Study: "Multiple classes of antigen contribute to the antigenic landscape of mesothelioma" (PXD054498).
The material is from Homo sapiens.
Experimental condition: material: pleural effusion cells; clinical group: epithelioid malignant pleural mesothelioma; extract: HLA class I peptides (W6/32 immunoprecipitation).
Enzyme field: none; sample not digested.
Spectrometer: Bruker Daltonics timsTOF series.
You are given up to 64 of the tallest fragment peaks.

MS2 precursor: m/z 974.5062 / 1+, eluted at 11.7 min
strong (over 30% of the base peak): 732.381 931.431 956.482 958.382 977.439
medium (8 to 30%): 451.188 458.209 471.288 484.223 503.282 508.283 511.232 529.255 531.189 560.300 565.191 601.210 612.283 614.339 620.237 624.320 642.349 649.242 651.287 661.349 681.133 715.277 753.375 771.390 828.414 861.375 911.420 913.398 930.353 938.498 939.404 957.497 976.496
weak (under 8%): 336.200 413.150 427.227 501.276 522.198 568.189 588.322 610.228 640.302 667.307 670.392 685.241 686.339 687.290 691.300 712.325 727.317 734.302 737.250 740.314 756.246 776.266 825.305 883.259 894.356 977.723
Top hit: EIATGGLEGK (99%)
Molecular formula: C41H71N11O16
Monoisotopic mass: 973.5080 Da
Error: -9.3 ppm
Matched intensity: 35%
Protein's organism: Homo sapiens
Measured neutral mass: 973.499 Da
Order not shown by the fragments: E1-I2
Fragment annotation: {"y5": 503.282, "b6-H2O": 511.232, "b6": 529.255, "y6": 560.300, "b7-H2O": 624.320, "b7": 642.349, "y7": 661.349, "y8": 732.381, "b8-H2O": 753.375, "b8": 771.390, "b9": 828.414, "p-H2O": 956.482, "p-NH3": 957.497}